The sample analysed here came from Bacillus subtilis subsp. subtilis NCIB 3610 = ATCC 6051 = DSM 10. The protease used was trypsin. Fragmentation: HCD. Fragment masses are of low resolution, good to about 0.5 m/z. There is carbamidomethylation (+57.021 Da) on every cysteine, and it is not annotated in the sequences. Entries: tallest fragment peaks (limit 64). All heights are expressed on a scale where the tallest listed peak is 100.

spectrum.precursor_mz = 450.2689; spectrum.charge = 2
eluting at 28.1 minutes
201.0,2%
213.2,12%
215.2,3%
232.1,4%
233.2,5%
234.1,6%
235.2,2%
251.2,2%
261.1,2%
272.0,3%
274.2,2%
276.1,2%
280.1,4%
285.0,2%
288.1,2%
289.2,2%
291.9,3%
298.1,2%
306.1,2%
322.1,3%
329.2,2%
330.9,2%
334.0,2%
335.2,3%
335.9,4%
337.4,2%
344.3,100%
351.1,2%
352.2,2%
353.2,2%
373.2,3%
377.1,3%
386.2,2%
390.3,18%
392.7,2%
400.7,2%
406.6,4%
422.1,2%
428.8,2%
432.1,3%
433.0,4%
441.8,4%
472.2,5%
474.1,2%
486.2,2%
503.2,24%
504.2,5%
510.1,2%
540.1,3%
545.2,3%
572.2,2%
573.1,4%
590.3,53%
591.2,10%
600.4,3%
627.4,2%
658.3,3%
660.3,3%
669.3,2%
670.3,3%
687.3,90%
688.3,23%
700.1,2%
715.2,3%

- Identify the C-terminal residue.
  Residue: arginine (R).

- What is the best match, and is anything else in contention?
  1. VIPSITNR (99%)

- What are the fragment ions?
    213.2 b2
  289.2 y2
  344.3 y6++
  373.2 y3-NH3
  390.3 y3
  486.2 y4-NH3
  503.2 y4
  504.2 y4 isotope
  590.3 y5
  591.2 y5 isotope
  669.3 y6-H2O
  670.3 y6-NH3
  687.3 y6
  688.3 y6 isotope

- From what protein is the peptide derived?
  ComE operon protein 4 (comER, P39696), residues 115 to 122.

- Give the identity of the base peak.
  That's y6++ at m/z 344.3, in other words the last 6 residues (PSITNR), charge 2+.

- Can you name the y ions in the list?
  y2, y3, y4, y5 and y6.